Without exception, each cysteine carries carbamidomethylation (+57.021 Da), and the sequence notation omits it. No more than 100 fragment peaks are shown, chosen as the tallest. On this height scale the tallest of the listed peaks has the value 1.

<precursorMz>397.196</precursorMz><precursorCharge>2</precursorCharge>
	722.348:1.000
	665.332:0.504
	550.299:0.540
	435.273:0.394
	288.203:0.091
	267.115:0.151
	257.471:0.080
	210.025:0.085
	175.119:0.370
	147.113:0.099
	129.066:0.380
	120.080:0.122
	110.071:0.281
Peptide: AGDDFIR
ID confidence: 0.99
PTMs: none
Calculated mass: 792.3766 Da
Share of listed intensity explained: 83%
Observed mass: 792.377 Da
Order not shown by the fragments: none
Peaks accounted for:
722.348 → y6
550.299 → y4
665.332 → y5
435.273 → y3
129.066 → b2
175.119 → y1
120.080 → F immonium
288.203 → y2

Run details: Experimental condition: organism: Medusavirus; material: purified virus particles; extract: whole virion proteins, tryptic digest; genome: AP018495. Protease used: trypsin. Tandem mass spectra were obtained on Q Exactive Plus.